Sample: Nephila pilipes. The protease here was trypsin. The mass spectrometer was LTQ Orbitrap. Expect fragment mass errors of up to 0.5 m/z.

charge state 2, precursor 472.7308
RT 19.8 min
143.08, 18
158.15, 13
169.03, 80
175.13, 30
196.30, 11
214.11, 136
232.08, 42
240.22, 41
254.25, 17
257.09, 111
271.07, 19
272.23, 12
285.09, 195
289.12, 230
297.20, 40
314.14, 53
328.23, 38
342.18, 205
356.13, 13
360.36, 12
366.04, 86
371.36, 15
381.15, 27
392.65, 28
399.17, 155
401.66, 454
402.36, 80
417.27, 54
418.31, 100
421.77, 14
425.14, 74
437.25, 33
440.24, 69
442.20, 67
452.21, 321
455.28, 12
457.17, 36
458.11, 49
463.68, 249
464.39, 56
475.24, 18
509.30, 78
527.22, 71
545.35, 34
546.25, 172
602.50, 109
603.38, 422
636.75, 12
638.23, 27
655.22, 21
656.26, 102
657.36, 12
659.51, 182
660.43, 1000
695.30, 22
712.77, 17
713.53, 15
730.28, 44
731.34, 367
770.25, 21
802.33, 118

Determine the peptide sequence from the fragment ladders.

Given a precursor m/z of 472.7308 and a charge of 2+, the neutral mass equals 943.447 Da.

y series from the C-terminal end, starting value H2O + H+ (19.018):
y1 175.13: +156.11 = R
y2 232.08: +56.95 = G
y3 289.12: +57.04 = G
y4 418.31: +129.19 = E
y5 475.24: +56.93 = G
y6 546.25: +71.01 = A
y7 603.38: +57.13 = G
y8 660.43: +57.05 = G
y9 731.34: +70.91 = A
y10 802.33: +70.99 = A
Subtracting the last y ion from MH+: 142.12 = possibly A + A

The b ions, taken from the N-terminus, build up from a proton (1.007):
b(n) 214.11: +213.10 = possibly G + R, or N + V (order not shown)
b(n) 285.09: +70.98 = A
b(n) 342.18: +57.09 = G
b(n) 399.17: +56.99 = G
b(n) 527.22: +128.05 = possibly K/Q, or A + G (order not shown)
b(n) 656.26: +129.04 = E
b(n) 770.25: +113.99 = possibly N, or G + G
Whole peptide (MH+, less water) minus the last b ion: 156.19 = R

Reading, N- to C-terminus: <142.12>AAGGAGEGGR (unresolved stretches are given as masses).

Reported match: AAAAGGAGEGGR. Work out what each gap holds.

142.12 Da is AA, whose residues add up to 142.074.
Its calculated mass is 943.447 Da, and the precursor gives 943.447.

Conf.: 0.99
Interpreted peaks:
175.13 → y1
232.08 → y2
289.12 → y3
418.31 → y4
475.24 → y5
546.25 → y6
603.38 → y7
660.43 → y8
731.34 → y9
366.04 → y9^2+
802.33 → y10
401.66 → y10^2+
437.25 → y11^2+
214.11 → b3
285.09 → b4
342.18 → b5
399.17 → b6
527.22 → b8
656.26 → b9
770.25 → b11
457.17 → y5-H2O
458.11 → y5-NH3
381.15 → b6-H2O
452.21 → b7-H2O
509.30 → b8-H2O
638.23 → b9-H2O
695.30 → b10-H2O
257.09 → a4
314.14 → a5
442.20 → a7
463.68 → p-H2O^2+
657.36 → b9 isotope